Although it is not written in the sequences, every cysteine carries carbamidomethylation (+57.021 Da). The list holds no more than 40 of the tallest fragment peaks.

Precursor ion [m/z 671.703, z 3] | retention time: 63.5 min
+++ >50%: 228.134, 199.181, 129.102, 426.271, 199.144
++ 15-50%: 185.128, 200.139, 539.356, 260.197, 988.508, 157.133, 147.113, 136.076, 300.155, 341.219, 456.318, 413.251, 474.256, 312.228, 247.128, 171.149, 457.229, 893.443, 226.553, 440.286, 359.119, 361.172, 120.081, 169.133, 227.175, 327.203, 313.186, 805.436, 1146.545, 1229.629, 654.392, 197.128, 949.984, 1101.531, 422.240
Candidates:
- IALAQINTTVGDIEGNKQK	tentative
Neutral mass: 2012.087 Da
Explained peaks: {"y(1)-H2O": 129.102, "b(2)": 185.128, "y(9)": 988.508, "a(2)": 157.133, "y(1)": 147.113}

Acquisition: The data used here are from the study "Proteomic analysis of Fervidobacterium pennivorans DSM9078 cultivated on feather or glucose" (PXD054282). In terms of species, the sample is from Fervidobacterium pennivorans DSM 9078. Experimental condition: strain: DSM 9078; genome: CP003260. The digest was prepared with trypsin. The measurements were made on Orbitrap Exploris 480.